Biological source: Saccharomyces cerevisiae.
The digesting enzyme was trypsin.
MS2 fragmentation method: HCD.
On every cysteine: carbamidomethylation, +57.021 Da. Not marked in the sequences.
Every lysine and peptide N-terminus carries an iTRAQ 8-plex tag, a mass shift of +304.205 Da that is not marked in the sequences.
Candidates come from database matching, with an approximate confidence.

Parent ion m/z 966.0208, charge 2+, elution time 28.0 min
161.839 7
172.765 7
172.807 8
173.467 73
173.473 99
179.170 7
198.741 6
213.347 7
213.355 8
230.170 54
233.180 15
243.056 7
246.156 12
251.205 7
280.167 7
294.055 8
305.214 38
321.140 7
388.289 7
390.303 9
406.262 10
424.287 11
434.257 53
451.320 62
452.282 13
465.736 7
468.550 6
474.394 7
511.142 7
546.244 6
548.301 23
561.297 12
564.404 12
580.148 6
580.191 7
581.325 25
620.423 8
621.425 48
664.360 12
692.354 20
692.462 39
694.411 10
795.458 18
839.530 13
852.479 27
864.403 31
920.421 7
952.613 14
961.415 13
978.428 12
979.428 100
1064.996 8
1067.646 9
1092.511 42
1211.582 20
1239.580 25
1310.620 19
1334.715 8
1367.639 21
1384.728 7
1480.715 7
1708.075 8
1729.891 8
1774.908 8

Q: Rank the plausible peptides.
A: ENGSGDDLFAGLK
Est. probability: 99%

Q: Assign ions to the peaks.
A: y1 (451.320); y2 (564.404); y3 (621.425); y4 (692.462); y5 (839.530); y6 (952.613); y7 (1067.646); b1 (434.257); b2 (548.301); b4 (692.354); b6 (864.403); b7 (979.428); b8 (1092.511); b9 (1239.580); b10 (1310.620); b11 (1367.639); b12 (1480.715); b7-18 (961.415); a1 (406.262); a4 (664.360); a9 (1211.582); cleaved tag (305.214)

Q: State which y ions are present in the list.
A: y1, y2, y3, y4, y5, y6 and y7.

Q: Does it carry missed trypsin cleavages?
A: No.

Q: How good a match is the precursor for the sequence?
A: Calculated m/z: 966.0201; error: +0.7 ppm.